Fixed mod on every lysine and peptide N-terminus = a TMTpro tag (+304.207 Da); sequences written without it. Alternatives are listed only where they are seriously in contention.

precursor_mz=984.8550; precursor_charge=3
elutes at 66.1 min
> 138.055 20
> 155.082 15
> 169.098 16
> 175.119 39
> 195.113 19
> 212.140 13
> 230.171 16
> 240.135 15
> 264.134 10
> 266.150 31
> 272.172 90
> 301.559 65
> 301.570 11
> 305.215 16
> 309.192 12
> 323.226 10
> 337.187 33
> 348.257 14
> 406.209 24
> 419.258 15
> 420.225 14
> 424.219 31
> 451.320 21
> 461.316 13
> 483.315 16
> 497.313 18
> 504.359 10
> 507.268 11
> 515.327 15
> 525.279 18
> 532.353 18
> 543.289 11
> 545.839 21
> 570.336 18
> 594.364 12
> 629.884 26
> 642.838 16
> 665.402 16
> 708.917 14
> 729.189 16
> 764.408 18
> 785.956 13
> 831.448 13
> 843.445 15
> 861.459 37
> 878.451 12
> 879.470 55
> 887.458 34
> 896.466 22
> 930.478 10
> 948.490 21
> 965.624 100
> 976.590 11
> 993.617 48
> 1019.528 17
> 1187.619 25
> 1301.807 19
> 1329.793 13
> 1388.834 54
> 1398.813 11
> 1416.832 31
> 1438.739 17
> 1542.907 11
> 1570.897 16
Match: RAPPGPLPPAASPGPPAAS(ph)PPAAPSSPR 0.55; or RAPPGPLPPAASPGPPAASPPAAPSS(ph)PR 0.35; or RAPPGPLPPAASPGPPAASPPAAPS(ph)SPR 0.05
The doubt is over which residue is modified.
Protein: Potassium/sodium hyperpolarization-activated cyclic nucleotide-gated channel 2 (Hcn2, O88703) | Protein positions: 732-759 | Taxon: Mus musculus
Ion assignments (best match): 155.082 [internal-PG], 169.098 [internal-AP], 175.119 [y1], 195.113 [internal-PP], 240.135 [internal-PAA], 266.150 [internal-APP], 272.172 [y2], 305.215 [intact tag], 337.187 [internal-PPAA], 420.225 [internal-PGPPA], 424.219 [internal-PPAAS], 461.316 [b1], 497.313 [b7 2+], 504.359 [a2], 515.327 [b2-NH3], 525.279 [y5-H2O], 532.353 [b2], 543.289 [y5], 545.839 [b8 2+], 594.364 [b9 2+], 629.884 [b10 2+], 642.838 [y14-H3PO4 2+], 665.402 [b11 2+], 708.917 [b12 2+], 764.408 [y8-H2O], 785.956 [b14 2+], 861.459 [y9-H2O], 879.470 [y9], 948.490 [y10-H3PO4], 965.624 [a7], 976.590 [b7-NH3], 993.617 [b7], 1019.528 [y11-H3PO4], 1187.619 [y13-H3PO4], 1301.807 [a11], 1329.793 [b11], 1388.834 [a12], 1398.813 [b12-H2O], 1416.832 [b12], 1438.739 [y16-H3PO4], 1542.907 [a14], 1570.897 [b14]

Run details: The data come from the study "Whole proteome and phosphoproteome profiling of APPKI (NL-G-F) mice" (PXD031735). The sample material stems from Mus musculus. Sample details: material: brain. Cleavage enzyme: trypsin. Mass spectrometer: Q Exactive HF. Fragmentation method: HCD.